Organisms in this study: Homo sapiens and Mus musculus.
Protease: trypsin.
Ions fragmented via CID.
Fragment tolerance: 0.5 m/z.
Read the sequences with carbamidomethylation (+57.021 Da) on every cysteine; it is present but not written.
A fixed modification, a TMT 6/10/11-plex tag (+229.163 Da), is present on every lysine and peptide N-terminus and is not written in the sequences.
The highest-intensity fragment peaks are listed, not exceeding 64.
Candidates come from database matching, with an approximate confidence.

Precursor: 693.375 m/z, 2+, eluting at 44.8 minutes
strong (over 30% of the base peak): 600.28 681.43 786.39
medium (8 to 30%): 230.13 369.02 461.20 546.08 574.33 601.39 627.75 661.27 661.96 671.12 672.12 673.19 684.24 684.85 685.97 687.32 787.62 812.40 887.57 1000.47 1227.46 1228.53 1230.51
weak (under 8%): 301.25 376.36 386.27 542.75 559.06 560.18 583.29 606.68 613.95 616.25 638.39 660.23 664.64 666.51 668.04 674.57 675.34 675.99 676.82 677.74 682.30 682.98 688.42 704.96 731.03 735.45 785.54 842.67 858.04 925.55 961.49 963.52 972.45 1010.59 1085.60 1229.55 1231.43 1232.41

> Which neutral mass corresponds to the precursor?
1384.735 Da, which is the difference m/z − 1.00728 multiplied by 2.

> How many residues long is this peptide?
Residues: 10.

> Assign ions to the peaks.
386.27 y3 +PNR, 600.28 y5 +TI, 812.40 y7 +PD, 925.55 y8 +I, 1085.60 y9 +C, 301.25 b1 +A, 461.20 b2 +C, 574.33 b3 +I, 786.39 b5 +PD, 887.57 b6 +T, 1000.47 b7 +I, 583.29 y5-NH3, 684.24 parent-H2O++, 601.39 y5 M+1

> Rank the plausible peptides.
{"ACIPDTIPNR": "very strong"}

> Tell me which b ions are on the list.
b1, b2, b3, b5, b6 and b7.

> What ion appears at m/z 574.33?
m/z 574.33 is identified as b3, representing the first 3 residues (ACI), charge 1+.

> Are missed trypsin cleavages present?
None were missed.

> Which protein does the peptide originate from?
Transcriptional adapter 2-beta (TADA2B, Q86TJ2, Homo sapiens), residues 122 to 131; number of other genes with the same peptide: 1.